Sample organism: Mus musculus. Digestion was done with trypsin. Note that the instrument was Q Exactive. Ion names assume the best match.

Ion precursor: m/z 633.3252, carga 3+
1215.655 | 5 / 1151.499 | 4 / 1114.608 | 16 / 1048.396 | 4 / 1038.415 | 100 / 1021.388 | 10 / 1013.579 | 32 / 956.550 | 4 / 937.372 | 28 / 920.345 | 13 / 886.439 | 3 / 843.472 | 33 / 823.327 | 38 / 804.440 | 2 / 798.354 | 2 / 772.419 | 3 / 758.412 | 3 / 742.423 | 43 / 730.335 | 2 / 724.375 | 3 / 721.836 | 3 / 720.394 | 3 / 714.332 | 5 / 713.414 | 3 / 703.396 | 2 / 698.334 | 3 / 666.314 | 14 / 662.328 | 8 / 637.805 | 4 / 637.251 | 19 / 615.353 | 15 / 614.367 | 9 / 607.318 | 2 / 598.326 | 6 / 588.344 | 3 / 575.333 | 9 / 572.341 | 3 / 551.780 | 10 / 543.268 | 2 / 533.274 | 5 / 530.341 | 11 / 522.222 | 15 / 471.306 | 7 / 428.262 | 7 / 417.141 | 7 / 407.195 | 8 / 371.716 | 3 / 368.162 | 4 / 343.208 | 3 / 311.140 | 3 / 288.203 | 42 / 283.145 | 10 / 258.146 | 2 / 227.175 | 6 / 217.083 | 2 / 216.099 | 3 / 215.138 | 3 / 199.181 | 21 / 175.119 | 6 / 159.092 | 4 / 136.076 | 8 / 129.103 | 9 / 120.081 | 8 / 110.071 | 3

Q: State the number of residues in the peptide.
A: The peptide is 17 residues long.

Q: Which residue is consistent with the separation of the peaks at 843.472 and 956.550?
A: The match is leucine or isoleucine (L/I): gap 113.078, residue mass 113.084.

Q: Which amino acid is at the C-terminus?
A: Arginine, i.e. R.

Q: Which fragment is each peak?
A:
y6	742.423
y7	843.472
y9	1013.579
y10	1114.608
y4	530.341
a2	283.145
imm Y	136.076
imm F	120.081
y1	175.119
y11	1215.655
y8	956.550
b3	368.162
b2	311.140
y6(2+)	371.716

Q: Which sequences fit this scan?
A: YFGVSETTGLTPDQVKR
Probability: 0.99

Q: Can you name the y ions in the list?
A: y1, y4, y6, y7, y8, y9, y10 and y11.

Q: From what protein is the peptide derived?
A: Sarcoplasmic/endoplasmic reticulum calcium ATPase 1 (Atp2a1, Q8R429), residues 15 to 31.